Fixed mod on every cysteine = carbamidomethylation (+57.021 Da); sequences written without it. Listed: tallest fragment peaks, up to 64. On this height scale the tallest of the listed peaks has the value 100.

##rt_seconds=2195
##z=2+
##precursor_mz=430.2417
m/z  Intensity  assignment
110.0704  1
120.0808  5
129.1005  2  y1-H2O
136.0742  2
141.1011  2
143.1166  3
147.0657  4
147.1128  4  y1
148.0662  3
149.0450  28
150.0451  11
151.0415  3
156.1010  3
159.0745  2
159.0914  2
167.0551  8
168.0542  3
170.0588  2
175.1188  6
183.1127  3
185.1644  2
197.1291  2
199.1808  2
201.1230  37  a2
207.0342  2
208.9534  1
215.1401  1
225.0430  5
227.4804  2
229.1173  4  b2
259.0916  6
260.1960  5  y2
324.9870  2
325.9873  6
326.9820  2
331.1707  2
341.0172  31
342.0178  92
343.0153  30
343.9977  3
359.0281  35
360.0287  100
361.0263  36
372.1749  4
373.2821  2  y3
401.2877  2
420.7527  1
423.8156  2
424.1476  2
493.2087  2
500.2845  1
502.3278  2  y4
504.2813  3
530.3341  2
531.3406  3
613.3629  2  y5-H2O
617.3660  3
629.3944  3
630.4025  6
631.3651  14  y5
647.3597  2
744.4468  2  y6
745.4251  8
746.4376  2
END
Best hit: DIEEILK [good, 90%]
PTMs: none | Chemical formula: C38H66N8O14 | Calculated monoisotopic mass: 858.4698 Da | Error: -1.2 ppm | Explained intensity: 13% | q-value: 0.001 | Source protein: Laminin subunit gamma-1 (LAMC1, F1MD77) | Residues: 1577-1583 | Taxon: Bos taurus | Measured neutral mass: 858.469 Da

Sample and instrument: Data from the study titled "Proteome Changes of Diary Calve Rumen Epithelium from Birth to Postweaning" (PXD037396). This one is from Bos taurus. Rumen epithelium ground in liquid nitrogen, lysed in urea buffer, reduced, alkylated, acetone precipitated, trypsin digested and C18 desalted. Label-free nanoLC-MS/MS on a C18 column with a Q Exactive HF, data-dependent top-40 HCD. Recorded for this sample: strain: Holstein; material: rumen epithelium. Proteolytic enzyme: trypsin. These are HCD spectra acquired on Q Exactive HF.